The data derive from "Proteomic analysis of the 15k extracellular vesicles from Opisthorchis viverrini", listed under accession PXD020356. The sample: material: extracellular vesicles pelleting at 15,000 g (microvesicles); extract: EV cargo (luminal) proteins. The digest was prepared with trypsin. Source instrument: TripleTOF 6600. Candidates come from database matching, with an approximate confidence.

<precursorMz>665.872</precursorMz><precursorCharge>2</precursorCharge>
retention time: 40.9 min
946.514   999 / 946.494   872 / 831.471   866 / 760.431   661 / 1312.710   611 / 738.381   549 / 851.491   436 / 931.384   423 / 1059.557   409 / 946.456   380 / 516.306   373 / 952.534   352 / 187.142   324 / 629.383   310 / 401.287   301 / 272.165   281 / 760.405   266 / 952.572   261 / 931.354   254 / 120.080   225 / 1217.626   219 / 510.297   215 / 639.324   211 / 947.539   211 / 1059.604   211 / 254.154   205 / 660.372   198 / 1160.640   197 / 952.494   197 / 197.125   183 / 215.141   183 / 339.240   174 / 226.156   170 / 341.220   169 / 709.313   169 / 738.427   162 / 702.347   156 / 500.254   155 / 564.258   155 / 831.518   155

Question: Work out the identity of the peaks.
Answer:
401.287 y3+ +LLR
516.306 y4+ +D
760.431 y6+ +ML
831.471 y7+ +A
946.494 y8+ +D
1059.604 y9+ +L
1160.640 y10+ +T
272.165 b3+ +LGT
702.347 b7+
254.154 b3-H2O+

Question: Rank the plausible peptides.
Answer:
- LGTLDAMLDLLR	confident

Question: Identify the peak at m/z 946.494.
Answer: What appears at m/z 946.494 is y8+, namely the last 8 residues (DAMLDLLR), charge 1+.

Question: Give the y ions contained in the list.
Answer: y3, y4, y6, y7, y8, y9 and y10.